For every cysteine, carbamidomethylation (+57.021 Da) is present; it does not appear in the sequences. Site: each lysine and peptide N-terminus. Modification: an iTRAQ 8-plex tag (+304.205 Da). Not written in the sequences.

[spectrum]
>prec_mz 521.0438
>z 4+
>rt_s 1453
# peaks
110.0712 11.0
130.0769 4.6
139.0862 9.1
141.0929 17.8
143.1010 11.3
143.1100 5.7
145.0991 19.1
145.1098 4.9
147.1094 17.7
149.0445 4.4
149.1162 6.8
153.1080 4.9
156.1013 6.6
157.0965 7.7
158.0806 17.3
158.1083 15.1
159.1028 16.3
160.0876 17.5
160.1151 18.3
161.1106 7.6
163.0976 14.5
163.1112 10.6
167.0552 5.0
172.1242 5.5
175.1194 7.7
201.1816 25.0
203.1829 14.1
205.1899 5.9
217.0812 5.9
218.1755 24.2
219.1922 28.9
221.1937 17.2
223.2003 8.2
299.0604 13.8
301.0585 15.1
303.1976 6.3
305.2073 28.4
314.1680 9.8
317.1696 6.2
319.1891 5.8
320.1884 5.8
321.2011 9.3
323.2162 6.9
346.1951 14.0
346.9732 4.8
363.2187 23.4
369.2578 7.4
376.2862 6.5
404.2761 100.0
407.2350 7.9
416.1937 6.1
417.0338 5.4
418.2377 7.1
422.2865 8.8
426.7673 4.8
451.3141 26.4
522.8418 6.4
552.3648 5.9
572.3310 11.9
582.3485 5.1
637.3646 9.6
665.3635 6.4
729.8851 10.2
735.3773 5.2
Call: KFSGDEGEATK
Conf.: 90%
PTMs: only the fixed ones | Formula: C70[13C]21H149N22[15N]3O29 | Theoretical neutral mass: 2080.1569 Da | Mass error: -5.2 ppm | Matched intensity: 9% | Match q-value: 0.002 | Stretches of unproven order: F2-D5, E6-G7
Fragment annotation: {"451.3141": "y1", "552.3648": "y2", "369.2578": "b1++", "572.3310": "b5++", "665.3635": "b7++", "729.8851": "b8++", "303.1976": "y3-H2O++"}

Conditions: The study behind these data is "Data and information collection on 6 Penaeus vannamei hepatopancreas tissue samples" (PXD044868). Sample organism: Penaeus vannamei. Experimental condition: material: hepatopancreas; treatment: white spot syndrome virus infection; time: 12 h post infection. The enzyme used for digestion was trypsin. The data come from Q Exactive HF.